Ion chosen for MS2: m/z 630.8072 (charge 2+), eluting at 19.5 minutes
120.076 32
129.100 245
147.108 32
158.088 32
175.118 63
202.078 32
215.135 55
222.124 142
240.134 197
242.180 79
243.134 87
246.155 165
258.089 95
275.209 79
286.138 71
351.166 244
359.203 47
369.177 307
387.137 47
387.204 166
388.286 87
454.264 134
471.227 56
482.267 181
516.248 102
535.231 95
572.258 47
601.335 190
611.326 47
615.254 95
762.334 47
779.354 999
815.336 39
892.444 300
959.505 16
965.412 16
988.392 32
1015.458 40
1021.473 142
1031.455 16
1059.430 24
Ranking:
1) [-17.0265]-QKEIFPC[+57.0215]EAR: 99%
PTMs: cyclisation to pyroglutamate on the N-terminus and carbamidomethylation on C7
Molecular formula: C55H85N15O17S
Monoisotopic mass: 1259.5969 Da
Precursor mass error: +2.4 ppm
Explained intensity: 68%
Peak annotations: 175.12 (y1); 222.12 (b2-H2O); 240.13 (b2); 243.13 (int EI); 246.16 (y2); 351.17 (b3-H2O); 369.18 (b3); 387.14 (int PC[+57.0215]E); 454.26 (a4); 482.27 (b4); 535.23 (y4); 611.33 (b5-H2O); 615.25 (y5-NH3); 762.33 (y6-NH3); 779.35 (y6); 892.44 (y7); 1015.46 (b8); 1021.47 (y8)

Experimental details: Sample source (organism): Arabidopsis thaliana. Protease: trypsin. Source instrument: TripleTOF 5600.